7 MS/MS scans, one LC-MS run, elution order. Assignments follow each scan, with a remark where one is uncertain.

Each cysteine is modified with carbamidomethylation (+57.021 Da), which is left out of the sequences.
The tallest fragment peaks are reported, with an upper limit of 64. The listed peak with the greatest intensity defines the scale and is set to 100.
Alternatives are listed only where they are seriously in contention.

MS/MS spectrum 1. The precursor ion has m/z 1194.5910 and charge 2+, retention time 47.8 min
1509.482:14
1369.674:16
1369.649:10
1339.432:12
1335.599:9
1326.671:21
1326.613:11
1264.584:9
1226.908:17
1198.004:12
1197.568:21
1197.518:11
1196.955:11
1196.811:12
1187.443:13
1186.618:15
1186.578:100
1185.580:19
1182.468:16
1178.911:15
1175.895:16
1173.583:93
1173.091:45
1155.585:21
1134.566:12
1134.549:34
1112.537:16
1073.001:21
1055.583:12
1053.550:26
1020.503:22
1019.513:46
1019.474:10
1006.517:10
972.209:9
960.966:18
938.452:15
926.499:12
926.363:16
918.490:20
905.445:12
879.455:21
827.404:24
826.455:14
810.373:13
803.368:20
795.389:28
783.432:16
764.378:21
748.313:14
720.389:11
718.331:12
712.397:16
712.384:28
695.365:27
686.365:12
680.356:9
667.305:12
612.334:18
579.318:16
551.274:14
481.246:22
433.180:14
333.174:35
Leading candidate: LIGDAAK(carb)NQVAMNPQNTVFDAK - 40%
Precursor neutral mass: 2387.167 Da
Explained peaks:
1509.482:14 = ?
1369.674:16 = b13
1369.649:10 = ?
1339.432:12 = ?
1335.599:9 = ?
1326.671:21 = ?
1326.613:11 = ?
1264.584:9 = y11
1226.908:17 = ?
1198.004:12 = ?
1197.568:21 = ?
1197.518:11 = ?
1196.955:11 = ?
1196.811:12 = ?
1187.443:13 = ?
1186.618:15 = ?
1186.578:100 = ?
1185.580:19 = prec-H2O++
1182.468:16 = ?
1178.911:15 = ?
1175.895:16 = ?
1173.583:93 = ?
1173.091:45 = ?
1155.585:21 = ?
1134.566:12 = ?
1134.549:34 = ?
1112.537:16 = b21-H2O++
1073.001:21 = y20-NH3++
1055.583:12 = ?
1053.550:26 = b10
1020.503:22 = ?
1019.513:46 = y9
1019.474:10 = ?
1006.517:10 = ?
972.209:9 = ?
960.966:18 = ?
938.452:15 = ?
926.499:12 = ?
926.363:16 = ?
918.490:20 = ?
905.445:12 = b17++
879.455:21 = ?
827.404:24 = ?
826.455:14 = b8
810.373:13 = ?
803.368:20 = ?
795.389:28 = ?
783.432:16 = ?
764.378:21 = ?
748.313:14 = ?
720.389:11 = ?
718.331:12 = ?
712.397:16 = b7
712.384:28 = ?
695.365:27 = b7-NH3
686.365:12 = ?
680.356:9 = y6
667.305:12 = ?
612.334:18 = ?
579.318:16 = y5
551.274:14 = ?
481.246:22 = ?
433.180:14 = ?
333.174:35 = y3

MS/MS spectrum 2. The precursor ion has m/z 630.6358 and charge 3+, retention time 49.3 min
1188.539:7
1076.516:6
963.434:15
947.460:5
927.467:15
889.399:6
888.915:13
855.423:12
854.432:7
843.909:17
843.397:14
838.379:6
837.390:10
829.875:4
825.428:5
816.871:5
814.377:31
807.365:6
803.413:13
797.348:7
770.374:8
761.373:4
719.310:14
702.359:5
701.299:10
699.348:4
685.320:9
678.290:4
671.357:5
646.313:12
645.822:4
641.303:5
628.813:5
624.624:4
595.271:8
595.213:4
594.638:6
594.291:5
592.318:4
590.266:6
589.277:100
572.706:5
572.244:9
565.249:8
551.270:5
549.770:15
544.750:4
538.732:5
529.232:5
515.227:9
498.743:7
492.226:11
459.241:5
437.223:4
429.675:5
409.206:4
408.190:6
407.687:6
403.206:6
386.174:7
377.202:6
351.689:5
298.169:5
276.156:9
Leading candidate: LFT(-h2o)FHADICTLPDTEK - 70% or LFTFHAD(-h2o)ICTLPDTEK - 15%
Precursor neutral mass: 1888.886 Da
Explained peaks, taking the likeliest candidate:
1188.539:7 = b10
1076.516:6 = y9
963.434:15 = y8
947.460:5 = ?
927.467:15 = b8
889.399:6 = ?
888.915:13 = y15++
855.423:12 = ?
854.432:7 = ?
843.909:17 = ?
843.397:14 = ?
838.379:6 = ?
837.390:10 = ?
829.875:4 = ?
825.428:5 = ?
816.871:5 = ?
814.377:31 = b7
807.365:6 = ?
803.413:13 = y7
797.348:7 = ?
770.374:8 = ?
761.373:4 = ?
719.310:14 = ?
702.359:5 = y6
701.299:10 = ?
699.348:4 = b6
685.320:9 = ?
678.290:4 = ?
671.357:5 = a6
646.313:12 = ?
645.822:4 = ?
641.303:5 = ?
628.813:5 = ?
624.624:4 = prec-H2O+++
595.271:8 = ?
595.213:4 = ?
594.638:6 = ?
594.291:5 = ?
592.318:4 = ?
590.266:6 = ?
589.277:100 = y5
572.706:5 = ?
572.244:9 = y5-NH3
565.249:8 = ?
551.270:5 = ?
549.770:15 = ?
544.750:4 = ?
538.732:5 = ?
529.232:5 = ?
515.227:9 = ?
498.743:7 = ?
492.226:11 = y4
459.241:5 = ?
437.223:4 = ?
429.675:5 = ?
409.206:4 = ?
408.190:6 = b7++ 13C
407.687:6 = b7++
403.206:6 = ?
386.174:7 = ?
377.202:6 = y3
351.689:5 = y6++
298.169:5 = ?
276.156:9 = y2

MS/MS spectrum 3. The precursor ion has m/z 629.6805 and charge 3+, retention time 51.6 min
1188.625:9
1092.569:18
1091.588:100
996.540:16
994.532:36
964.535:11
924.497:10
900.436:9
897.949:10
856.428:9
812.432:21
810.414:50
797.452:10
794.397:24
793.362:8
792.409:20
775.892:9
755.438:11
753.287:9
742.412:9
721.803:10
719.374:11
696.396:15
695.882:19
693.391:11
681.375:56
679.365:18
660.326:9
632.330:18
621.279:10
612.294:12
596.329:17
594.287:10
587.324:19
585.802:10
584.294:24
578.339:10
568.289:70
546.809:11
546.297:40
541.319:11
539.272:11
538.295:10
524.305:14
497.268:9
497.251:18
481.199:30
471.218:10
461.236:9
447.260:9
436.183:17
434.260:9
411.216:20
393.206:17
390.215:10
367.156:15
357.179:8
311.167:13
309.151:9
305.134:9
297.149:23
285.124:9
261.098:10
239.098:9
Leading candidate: IS(-h2o)SVQSIVPALEIANAHR - 40% or ISS(-h2o)VQSIVPALEIANAHR - 40%
Precursor neutral mass: 1886.020 Da
Explained peaks, taking the likeliest candidate:
1188.625:9 = ?
1092.569:18 = ?
1091.588:100 = y10
996.540:16 = ?
994.532:36 = y9
964.535:11 = b10
924.497:10 = ?
900.436:9 = ?
897.949:10 = ?
856.428:9 = ?
812.432:21 = ?
810.414:50 = y7
797.452:10 = ?
794.397:24 = ?
793.362:8 = ?
792.409:20 = y7-H2O
775.892:9 = ?
755.438:11 = ?
753.287:9 = ?
742.412:9 = ?
721.803:10 = ?
719.374:11 = ?
696.396:15 = ?
695.882:19 = y13++
693.391:11 = ?
681.375:56 = y6
679.365:18 = b7-H2O
660.326:9 = ?
632.330:18 = ?
621.279:10 = ?
612.294:12 = ?
596.329:17 = ?
594.287:10 = ?
587.324:19 = y11-NH3++
585.802:10 = ?
584.294:24 = b6
578.339:10 = ?
568.289:70 = y5
546.809:11 = ?
546.297:40 = y10++
541.319:11 = ?
539.272:11 = ?
538.295:10 = ?
524.305:14 = int. PALEI
497.268:9 = b5
497.251:18 = y4
481.199:30 = ?
471.218:10 = ?
461.236:9 = ?
447.260:9 = ?
436.183:17 = ?
434.260:9 = ?
411.216:20 = int. PALE
393.206:17 = ?
390.215:10 = ?
367.156:15 = ?
357.179:8 = ?
311.167:13 = ?
309.151:9 = ?
305.134:9 = ?
297.149:23 = ?
285.124:9 = ?
261.098:10 = ?
239.098:9 = ?

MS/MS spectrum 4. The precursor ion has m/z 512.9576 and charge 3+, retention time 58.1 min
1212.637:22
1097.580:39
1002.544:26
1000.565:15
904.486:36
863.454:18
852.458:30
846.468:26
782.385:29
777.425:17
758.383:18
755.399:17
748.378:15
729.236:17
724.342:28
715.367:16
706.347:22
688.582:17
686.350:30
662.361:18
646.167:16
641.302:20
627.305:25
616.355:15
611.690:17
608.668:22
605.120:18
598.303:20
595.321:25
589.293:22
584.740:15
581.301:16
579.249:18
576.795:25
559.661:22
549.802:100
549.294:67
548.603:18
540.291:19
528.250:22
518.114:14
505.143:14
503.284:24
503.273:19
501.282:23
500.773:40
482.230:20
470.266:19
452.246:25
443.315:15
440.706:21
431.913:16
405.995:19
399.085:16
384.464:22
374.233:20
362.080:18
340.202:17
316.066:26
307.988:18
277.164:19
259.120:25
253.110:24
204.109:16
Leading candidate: VILNPPGT(-h2o)FLEGVAK - 85%
Modified residues: dehydration on T8
Mass error: -13.1 ppm
Explained intensity: 26%
Backbone bonds with an ion: 7 of 14
Precursor neutral mass: 1535.851 Da
Order taken from the database: V1-N4, T8-F9, G12-K15
Explained peaks:
1212.637:22 = ?
1097.580:39 = y11
1002.544:26 = ?
1000.565:15 = y10
904.486:36 = b9-NH3
863.454:18 = ?
852.458:30 = ?
846.468:26 = y8
782.385:29 = ?
777.425:17 = ?
758.383:18 = ?
755.399:17 = ?
748.378:15 = ?
729.236:17 = ?
724.342:28 = ?
715.367:16 = ?
706.347:22 = ?
688.582:17 = ?
686.350:30 = ?
662.361:18 = ?
646.167:16 = ?
641.302:20 = ?
627.305:25 = int. PGT(-h2o)FLE
616.355:15 = y6
611.690:17 = ?
608.668:22 = ?
605.120:18 = ?
598.303:20 = ?
595.321:25 = int. PPGT(-h2o)FL
589.293:22 = ?
584.740:15 = ?
581.301:16 = ?
579.249:18 = ?
576.795:25 = ?
559.661:22 = ?
549.802:100 = ?
549.294:67 = y11++
548.603:18 = ?
540.291:19 = y11-H2O++
528.250:22 = ?
518.114:14 = ?
505.143:14 = ?
503.284:24 = y5
503.273:19 = ?
501.282:23 = ?
500.773:40 = y10++
482.230:20 = ?
470.266:19 = ?
452.246:25 = y9++
443.315:15 = ?
440.706:21 = ?
431.913:16 = ?
405.995:19 = ?
399.085:16 = ?
384.464:22 = ?
374.233:20 = y4
362.080:18 = ?
340.202:17 = ?
316.066:26 = ?
307.988:18 = ?
277.164:19 = ?
259.120:25 = ?
253.110:24 = ?
204.109:16 = ?

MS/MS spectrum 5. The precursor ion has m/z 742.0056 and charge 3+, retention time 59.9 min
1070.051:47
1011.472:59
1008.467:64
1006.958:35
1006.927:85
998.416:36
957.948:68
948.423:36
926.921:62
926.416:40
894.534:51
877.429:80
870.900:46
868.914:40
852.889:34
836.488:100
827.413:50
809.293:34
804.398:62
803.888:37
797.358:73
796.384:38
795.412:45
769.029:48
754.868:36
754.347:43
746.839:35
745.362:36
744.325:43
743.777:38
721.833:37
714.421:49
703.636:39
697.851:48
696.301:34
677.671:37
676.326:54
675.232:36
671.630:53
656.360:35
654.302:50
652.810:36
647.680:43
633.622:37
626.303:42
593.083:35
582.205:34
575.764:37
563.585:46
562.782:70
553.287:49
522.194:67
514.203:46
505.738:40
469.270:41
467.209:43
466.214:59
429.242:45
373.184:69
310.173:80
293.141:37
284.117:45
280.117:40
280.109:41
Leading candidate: VICFVDVS(ph)TLNVEDKDYK - 65% or VICFVDVST(ph)LNVEDKDYK - 15%
Precursor neutral mass: 2222.995 Da
Explained peaks, taking the likeliest candidate:
1070.051:47 = ?
1011.472:59 = ?
1008.467:64 = ?
1006.958:35 = ?
1006.927:85 = ?
998.416:36 = ?
957.948:68 = ?
948.423:36 = ?
926.921:62 = y15++ 13C
926.416:40 = y15++
894.534:51 = ?
877.429:80 = y15-H3PO4++
870.900:46 = ?
868.914:40 = ?
852.889:34 = y14++
836.488:100 = ?
827.413:50 = ?
809.293:34 = ?
804.398:62 = ?
803.888:37 = y14-H3PO4++
797.358:73 = y6
796.384:38 = ?
795.412:45 = ?
769.029:48 = ?
754.868:36 = ?
754.347:43 = ?
746.839:35 = ?
745.362:36 = ?
744.325:43 = ?
743.777:38 = ?
721.833:37 = ?
714.421:49 = ?
703.636:39 = ?
697.851:48 = ?
696.301:34 = y11++
677.671:37 = ?
676.326:54 = ?
675.232:36 = ?
671.630:53 = ?
656.360:35 = ?
654.302:50 = ?
652.810:36 = ?
647.680:43 = ?
633.622:37 = ?
626.303:42 = ?
593.083:35 = ?
582.205:34 = ?
575.764:37 = ?
563.585:46 = ?
562.782:70 = ?
553.287:49 = y4
522.194:67 = ?
514.203:46 = ?
505.738:40 = y8++
469.270:41 = ?
467.209:43 = ?
466.214:59 = ?
429.242:45 = ?
373.184:69 = b3
310.173:80 = y2
293.141:37 = ?
284.117:45 = ?
280.117:40 = ?
280.109:41 = ?

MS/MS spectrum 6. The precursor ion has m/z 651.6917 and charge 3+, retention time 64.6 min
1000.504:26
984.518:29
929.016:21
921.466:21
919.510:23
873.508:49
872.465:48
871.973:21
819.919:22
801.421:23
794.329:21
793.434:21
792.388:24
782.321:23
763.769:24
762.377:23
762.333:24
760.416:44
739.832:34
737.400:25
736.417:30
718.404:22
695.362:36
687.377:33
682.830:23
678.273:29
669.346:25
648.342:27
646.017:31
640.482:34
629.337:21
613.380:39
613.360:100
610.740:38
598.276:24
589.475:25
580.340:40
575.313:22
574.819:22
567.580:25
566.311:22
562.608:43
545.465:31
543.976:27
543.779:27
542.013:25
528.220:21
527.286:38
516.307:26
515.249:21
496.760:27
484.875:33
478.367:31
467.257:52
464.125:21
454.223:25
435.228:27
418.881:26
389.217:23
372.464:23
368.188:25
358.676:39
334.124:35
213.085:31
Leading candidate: PIAAQVDKEQLFPAAQVK - 80%
Precursor neutral mass: 1952.053 Da
Explained peaks:
1000.504:26 = ?
984.518:29 = ?
929.016:21 = ?
921.466:21 = ?
919.510:23 = y17-H2O++
873.508:49 = y8
872.465:48 = ?
871.973:21 = y16++
819.919:22 = ?
801.421:23 = ?
794.329:21 = ?
793.434:21 = ?
792.388:24 = ?
782.321:23 = ?
763.769:24 = ?
762.377:23 = ?
762.333:24 = ?
760.416:44 = y7
739.832:34 = ?
737.400:25 = ?
736.417:30 = ?
718.404:22 = ?
695.362:36 = b7
687.377:33 = y12++
682.830:23 = ?
678.273:29 = ?
669.346:25 = ?
648.342:27 = ?
646.017:31 = prec-NH3+++
640.482:34 = ?
629.337:21 = ?
613.380:39 = ?
613.360:100 = y6
610.740:38 = ?
598.276:24 = ?
589.475:25 = ?
580.340:40 = b6
575.313:22 = ?
574.819:22 = ?
567.580:25 = ?
566.311:22 = ?
562.608:43 = ?
545.465:31 = ?
543.976:27 = ?
543.779:27 = ?
542.013:25 = ?
528.220:21 = ?
527.286:38 = ?
516.307:26 = y5
515.249:21 = ?
496.760:27 = ?
484.875:33 = ?
478.367:31 = ?
467.257:52 = ?
464.125:21 = ?
454.223:25 = ?
435.228:27 = ?
418.881:26 = ?
389.217:23 = ?
372.464:23 = ?
368.188:25 = ?
358.676:39 = ?
334.124:35 = ?
213.085:31 = ?

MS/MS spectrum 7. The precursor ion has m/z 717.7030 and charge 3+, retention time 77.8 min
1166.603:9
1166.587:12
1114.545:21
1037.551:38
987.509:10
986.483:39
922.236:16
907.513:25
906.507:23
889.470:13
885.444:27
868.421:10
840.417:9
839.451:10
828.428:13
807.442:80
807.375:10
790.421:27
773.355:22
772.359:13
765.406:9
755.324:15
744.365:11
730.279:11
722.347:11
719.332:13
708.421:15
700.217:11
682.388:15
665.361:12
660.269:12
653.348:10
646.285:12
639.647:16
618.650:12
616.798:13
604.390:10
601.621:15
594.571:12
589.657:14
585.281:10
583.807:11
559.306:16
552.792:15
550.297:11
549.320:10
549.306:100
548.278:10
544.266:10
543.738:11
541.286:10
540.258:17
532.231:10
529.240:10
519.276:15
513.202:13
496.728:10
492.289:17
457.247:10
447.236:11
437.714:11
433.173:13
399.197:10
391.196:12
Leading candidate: FGGGNPELLTQMVSK(carb)GFLGR - 40%
Precursor neutral mass: 2150.087 Da
Explained peaks:
1166.603:9 = ?
1166.587:12 = ?
1114.545:21 = b11
1037.551:38 = y9
987.509:10 = ?
986.483:39 = b10
922.236:16 = ?
907.513:25 = y8 13C
906.507:23 = y8
889.470:13 = y8-NH3
885.444:27 = b9
868.421:10 = b9-NH3
840.417:9 = ?
839.451:10 = ?
828.428:13 = ?
807.442:80 = y7
807.375:10 = ?
790.421:27 = y7-NH3
773.355:22 = ?
772.359:13 = b8
765.406:9 = ?
755.324:15 = b8-NH3
744.365:11 = a8
730.279:11 = ?
722.347:11 = ?
719.332:13 = ?
708.421:15 = ?
700.217:11 = ?
682.388:15 = ?
665.361:12 = ?
660.269:12 = ?
653.348:10 = ?
646.285:12 = ?
639.647:16 = ?
618.650:12 = ?
616.798:13 = ?
604.390:10 = ?
601.621:15 = ?
594.571:12 = ?
589.657:14 = ?
585.281:10 = ?
583.807:11 = ?
559.306:16 = ?
552.792:15 = ?
550.297:11 = ?
549.320:10 = y5
549.306:100 = ?
548.278:10 = ?
544.266:10 = ?
543.738:11 = ?
541.286:10 = ?
540.258:17 = ?
532.231:10 = ?
529.240:10 = ?
519.276:15 = y9++
513.202:13 = b6-NH3
496.728:10 = ?
492.289:17 = y4
457.247:10 = ?
447.236:11 = ?
437.714:11 = ?
433.173:13 = b5
399.197:10 = ?
391.196:12 = ?

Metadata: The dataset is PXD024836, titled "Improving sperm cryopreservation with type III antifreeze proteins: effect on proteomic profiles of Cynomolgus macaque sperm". Experimental condition: organism: Macaca fascicularis; material: sperm. The proteins underwent trypsin digestion. Recorded on timsTOF Pro.